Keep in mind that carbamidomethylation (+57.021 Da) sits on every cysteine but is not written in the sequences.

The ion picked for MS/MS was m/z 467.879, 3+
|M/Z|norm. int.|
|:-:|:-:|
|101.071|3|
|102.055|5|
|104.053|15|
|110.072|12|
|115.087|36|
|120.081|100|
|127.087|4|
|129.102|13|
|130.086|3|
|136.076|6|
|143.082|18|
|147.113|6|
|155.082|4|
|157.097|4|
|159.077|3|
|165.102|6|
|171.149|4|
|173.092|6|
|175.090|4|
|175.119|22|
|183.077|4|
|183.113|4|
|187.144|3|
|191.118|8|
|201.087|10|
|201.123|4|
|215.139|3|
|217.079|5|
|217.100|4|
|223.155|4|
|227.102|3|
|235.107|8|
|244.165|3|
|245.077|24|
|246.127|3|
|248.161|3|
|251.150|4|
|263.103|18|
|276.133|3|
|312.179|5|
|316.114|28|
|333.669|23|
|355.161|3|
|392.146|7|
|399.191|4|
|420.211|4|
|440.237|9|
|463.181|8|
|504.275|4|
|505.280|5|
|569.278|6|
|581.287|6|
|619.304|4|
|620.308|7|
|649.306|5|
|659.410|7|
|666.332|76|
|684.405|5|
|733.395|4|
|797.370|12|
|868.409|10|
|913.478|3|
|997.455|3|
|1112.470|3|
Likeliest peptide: AAFDEAMPEQHR (0.99)
Modifications: none
Elemental formula: C59H88N18O20S
Explained intensity: 76%
Cleavages seen: 10 of 11
Observed mass: 1400.615 Da
Residues whose order the peaks leave open: none
Interpreted peaks:
m/z 120.08: immonium F
m/z 666.33: y5
m/z 115.09: a2
m/z 316.11: internal DEA
m/z 245.08: internal DE
m/z 333.67: y5++
m/z 175.12: y1
m/z 263.10: internal FD
m/z 143.08: b2
m/z 104.05: immonium M
m/z 797.37: y6
m/z 110.07: immonium H
m/z 868.41: y7
m/z 201.09: internal EA
m/z 440.24: y3
m/z 235.11: internal FD-CO
m/z 463.18: internal AFDE
m/z 392.15: internal FDE
m/z 569.28: y4
m/z 173.09: internal EA-CO
m/z 102.06: immonium E
m/z 649.31: y5-NH3
m/z 312.18: y2
m/z 399.19: y6++
m/z 183.08: internal EA-H2O
m/z 101.07: immonium Q
m/z 1112.47: y9
m/z 997.46: y8
m/z 355.16: internal PEQ
m/z 227.10: internal PE

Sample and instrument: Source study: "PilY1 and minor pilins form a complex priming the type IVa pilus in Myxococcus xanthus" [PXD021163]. The sample analysed here came from Myxococcus xanthus DK 1622. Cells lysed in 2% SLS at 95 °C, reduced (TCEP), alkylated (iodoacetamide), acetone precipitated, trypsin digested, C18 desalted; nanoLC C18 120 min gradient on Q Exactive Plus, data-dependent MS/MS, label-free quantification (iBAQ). Recorded for this sample: strain: DK1622 derivative. The protease used was trypsin.